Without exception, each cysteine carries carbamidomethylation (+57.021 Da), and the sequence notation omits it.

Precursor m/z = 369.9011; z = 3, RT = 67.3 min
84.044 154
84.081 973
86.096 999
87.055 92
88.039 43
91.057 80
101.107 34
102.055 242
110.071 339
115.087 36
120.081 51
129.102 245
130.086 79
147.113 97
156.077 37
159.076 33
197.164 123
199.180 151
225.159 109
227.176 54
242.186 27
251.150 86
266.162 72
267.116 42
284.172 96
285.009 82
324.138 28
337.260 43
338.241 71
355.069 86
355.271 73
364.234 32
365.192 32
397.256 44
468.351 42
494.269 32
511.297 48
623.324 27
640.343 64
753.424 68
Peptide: KLILENLHK - 0.99
Precursor mass error: +0.3 ppm
Intensity explained: 86%
Bonds covered: 7 of 8
Measured neutral mass: 1106.681 Da
What each peak is: 147.113 = y1, 284.172 = y2, 397.256 = y3, 511.297 = y4, 640.343 = y5, 753.424 = y6, 242.186 = b2, 355.271 = b3, 468.351 = b4, 129.102 = y1-H2O, 130.086 = y1-NH3, 266.162 = y2-H2O, 494.269 = y4-NH3, 225.159 = b2-NH3, 337.260 = b3-H2O, 338.241 = b3-NH3, 101.107 = a1, 199.180 = int. LI-CO, 227.176 = int. LI, 251.150 = int. LH, 365.192 = int. NLH, 84.044 = E-H2O immonium, 84.081 = K-NH3 immonium, 86.096 = L/I immonium, 87.055 = N immonium, 102.055 = E immonium, 110.071 = H immonium

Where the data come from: Digestion was done with trypsin.